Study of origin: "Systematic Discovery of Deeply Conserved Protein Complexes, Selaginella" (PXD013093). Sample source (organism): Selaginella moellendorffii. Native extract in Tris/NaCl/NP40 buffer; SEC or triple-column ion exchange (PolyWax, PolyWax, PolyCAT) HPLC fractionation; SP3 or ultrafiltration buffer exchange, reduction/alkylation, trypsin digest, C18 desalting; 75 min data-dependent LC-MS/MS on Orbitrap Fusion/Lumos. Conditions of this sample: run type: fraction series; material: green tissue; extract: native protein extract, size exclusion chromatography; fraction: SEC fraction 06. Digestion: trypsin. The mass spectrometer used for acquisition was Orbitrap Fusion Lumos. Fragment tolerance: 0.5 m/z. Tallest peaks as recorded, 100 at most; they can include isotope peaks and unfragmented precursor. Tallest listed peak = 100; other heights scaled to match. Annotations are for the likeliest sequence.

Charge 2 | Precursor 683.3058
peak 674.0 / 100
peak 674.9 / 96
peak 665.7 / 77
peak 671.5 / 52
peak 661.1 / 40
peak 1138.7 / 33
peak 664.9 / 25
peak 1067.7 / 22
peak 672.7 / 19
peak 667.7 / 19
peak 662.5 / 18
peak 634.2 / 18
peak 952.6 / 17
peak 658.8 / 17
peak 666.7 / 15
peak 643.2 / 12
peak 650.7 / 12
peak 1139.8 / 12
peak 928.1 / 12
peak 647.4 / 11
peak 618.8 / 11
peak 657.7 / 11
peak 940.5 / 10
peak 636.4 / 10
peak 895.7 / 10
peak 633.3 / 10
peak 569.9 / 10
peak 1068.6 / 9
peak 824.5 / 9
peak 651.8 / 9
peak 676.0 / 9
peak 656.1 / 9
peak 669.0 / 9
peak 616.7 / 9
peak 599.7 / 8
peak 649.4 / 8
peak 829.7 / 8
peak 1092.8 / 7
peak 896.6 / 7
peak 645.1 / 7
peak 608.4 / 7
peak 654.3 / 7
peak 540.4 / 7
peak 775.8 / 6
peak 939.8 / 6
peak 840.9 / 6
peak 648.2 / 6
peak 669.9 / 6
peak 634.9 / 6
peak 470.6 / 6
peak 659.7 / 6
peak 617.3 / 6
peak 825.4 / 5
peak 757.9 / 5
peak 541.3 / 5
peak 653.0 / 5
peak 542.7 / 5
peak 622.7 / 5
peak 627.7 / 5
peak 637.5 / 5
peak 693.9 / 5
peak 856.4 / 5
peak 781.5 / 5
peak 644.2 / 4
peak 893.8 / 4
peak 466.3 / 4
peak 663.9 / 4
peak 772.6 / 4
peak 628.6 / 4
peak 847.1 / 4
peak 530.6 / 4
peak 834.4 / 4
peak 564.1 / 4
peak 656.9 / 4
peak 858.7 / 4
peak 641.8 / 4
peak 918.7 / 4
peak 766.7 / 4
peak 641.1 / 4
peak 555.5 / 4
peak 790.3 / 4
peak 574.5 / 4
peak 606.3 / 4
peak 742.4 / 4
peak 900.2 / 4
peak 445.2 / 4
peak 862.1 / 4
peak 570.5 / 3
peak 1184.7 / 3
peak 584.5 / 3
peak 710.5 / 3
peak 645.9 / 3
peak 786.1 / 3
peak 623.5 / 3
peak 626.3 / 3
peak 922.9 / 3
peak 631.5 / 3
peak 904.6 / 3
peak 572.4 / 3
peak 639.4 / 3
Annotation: 466.3 y3, 569.9 y10²⁺, 674.0 prec-H2O²⁺, 710.5 y5, 824.5 y6, 825.4 y6 isotope, 895.7 y7, 896.6 y7 isotope, 952.6 y8, 1067.7 y9, 1068.6 y9 isotope, 1138.7 y10, 1139.8 y10 isotope
Match: NIADGANDEYQR
Estimated probability: 99%
Not ruled out: none
Modifications: none; Monoisotopic mass: 1364.5957 Da; Mass error: +1.0 ppm; Backbone bonds with an ion: 7 of 11; Precursor neutral mass: 1364.597 Da